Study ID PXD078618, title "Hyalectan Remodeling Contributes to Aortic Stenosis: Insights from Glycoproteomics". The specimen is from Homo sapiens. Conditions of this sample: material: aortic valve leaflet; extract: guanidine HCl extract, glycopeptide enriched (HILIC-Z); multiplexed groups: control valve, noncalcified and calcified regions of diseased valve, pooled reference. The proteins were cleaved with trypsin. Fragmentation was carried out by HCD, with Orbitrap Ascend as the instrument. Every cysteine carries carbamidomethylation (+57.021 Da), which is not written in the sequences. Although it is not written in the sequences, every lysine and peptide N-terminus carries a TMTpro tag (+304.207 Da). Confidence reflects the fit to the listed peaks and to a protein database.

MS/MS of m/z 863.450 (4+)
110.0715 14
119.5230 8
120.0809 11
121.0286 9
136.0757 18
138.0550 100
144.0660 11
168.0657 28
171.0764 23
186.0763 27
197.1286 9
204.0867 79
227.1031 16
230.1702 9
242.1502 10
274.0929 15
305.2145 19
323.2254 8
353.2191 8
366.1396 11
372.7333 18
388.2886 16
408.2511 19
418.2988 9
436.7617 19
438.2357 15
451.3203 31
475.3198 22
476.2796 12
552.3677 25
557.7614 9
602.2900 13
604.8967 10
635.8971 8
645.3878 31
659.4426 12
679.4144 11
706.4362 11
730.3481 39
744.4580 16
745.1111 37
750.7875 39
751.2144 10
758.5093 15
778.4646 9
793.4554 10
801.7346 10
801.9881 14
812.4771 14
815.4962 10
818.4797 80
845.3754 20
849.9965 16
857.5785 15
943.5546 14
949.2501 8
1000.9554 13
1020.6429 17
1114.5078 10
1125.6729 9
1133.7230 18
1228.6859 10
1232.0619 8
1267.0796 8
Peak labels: y1 (451.3203); y2 (552.3677); b1 (418.2988); b3 (659.4426); b4 (758.5093); b5 (857.5785); b6 (1020.6429); b7 (1133.7230); b8++ (635.8971); b9++ (679.4144); b11++ (793.4554); b12++ (849.9965); oxonium HexNAc fragment (138.0550); oxonium HexNAc fragment (144.0660); oxonium HexNAc-2H2O (168.0657); oxonium HexNAc-H2O (186.0763); oxonium HexNAc (204.0867); oxonium HexHexNAc (366.1396); Y0+++ (750.7875); Y1+++ (818.4797); Y0++ (1125.6729); int LQ (242.1502); H immonium (110.0715); Y immonium (136.0757); intact tag (305.2145)
Ranked matches:
- LLQVVYLHSNNITK, glycosylated (about 1200 Da of glycan, composition uncertain) (highly likely)